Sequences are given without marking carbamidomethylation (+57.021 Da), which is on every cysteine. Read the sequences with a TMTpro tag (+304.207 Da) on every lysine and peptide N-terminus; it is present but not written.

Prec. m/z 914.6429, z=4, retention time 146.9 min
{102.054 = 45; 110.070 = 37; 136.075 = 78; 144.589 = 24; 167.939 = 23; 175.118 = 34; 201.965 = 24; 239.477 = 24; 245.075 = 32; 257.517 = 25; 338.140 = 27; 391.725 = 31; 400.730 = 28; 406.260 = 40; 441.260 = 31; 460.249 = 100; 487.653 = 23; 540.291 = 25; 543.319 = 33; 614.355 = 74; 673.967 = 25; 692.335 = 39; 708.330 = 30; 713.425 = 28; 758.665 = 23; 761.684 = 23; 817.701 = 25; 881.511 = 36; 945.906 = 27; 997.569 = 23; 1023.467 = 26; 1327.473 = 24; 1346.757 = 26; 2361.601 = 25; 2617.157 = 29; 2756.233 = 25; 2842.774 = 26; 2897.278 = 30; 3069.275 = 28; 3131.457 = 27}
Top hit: THAVS(ph)VSETDDYAEIIDEEDTY(ph)TM(ox)PSTR
Confidence: 30%
Alternative assignments: THAVS(ph)VSETDDY(ph)AEIIDEEDTYTM(ox)PSTR (20%); THAVSVSETDDY(ph)AEIIDEEDTY(ph)TM(ox)PSTR (15%); THAVS(ph)VSETDDYAEIIDEEDT(ph)YTM(ox)PSTR (10%)
Precursor neutral mass: 3654.542 Da
Annotation (best match): 175.12 [y1]; 460.25 [y4]; 708.33 [y6]; 406.26 [b1]; 543.32 [b2]; 614.36 [b3]; 713.43 [b4]; 391.73 [b5-98(2+)]; 881.51 [b6-98]; 441.26 [b6-98(2+)]; 245.08 [int. DE]; 102.05 [immonium E]; 110.07 [immonium H]; 136.08 [immonium Y]

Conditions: Sample organism: Homo sapiens. Tryptic peptides TMT-labelled and pooled; phosphotyrosine immunoprecipitation (4G10, PT66) then Fe-NTA cleanup; C18 capillary nanoLC, DDA on Orbitrap Exploris 480; crude total peptides run on Q Exactive Plus for channel normalisation. Conditions of this sample: strain: SW1990; material: pancreatic cancer cells. For digestion, trypsin was used. Spectra from Orbitrap Exploris 480, fragmentation method HCD.